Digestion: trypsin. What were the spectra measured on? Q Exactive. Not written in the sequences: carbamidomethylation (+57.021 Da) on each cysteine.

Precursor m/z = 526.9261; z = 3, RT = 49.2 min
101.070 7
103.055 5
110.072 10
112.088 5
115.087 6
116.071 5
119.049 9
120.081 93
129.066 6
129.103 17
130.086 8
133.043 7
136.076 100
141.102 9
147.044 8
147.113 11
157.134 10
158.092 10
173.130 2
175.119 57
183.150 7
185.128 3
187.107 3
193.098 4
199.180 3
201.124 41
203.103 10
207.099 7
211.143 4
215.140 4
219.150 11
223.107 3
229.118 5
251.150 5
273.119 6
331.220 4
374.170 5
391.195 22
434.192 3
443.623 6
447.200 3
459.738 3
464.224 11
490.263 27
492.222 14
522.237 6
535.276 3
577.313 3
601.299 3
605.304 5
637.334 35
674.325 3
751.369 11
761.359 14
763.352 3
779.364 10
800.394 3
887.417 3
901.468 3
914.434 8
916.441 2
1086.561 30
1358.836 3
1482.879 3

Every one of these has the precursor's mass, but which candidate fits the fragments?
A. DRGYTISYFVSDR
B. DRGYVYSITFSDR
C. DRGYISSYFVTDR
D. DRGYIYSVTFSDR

Answer: C

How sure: 0.99
Identified fragments:
- immonium R-NH3, 112.088
- immonium F, 120.081
- immonium Y, 136.076
- y_1-NH3, 158.092
- int IS-CO, 173.130
- y_1, 175.119
- int IS, 201.124
- y_2-NH3, 273.119
- y_3-NH3, 374.170
- y_3, 391.195
- a_4, 464.224
- y_4, 490.263
- b_4, 492.222
- y_9-H2O++, 535.276
- a_5, 577.313
- b_5, 605.304
- y_5, 637.334
- b_6-H2O, 674.325
- b_7-H2O, 761.359
- b_7, 779.364
- y_6, 800.394
- y_7, 887.417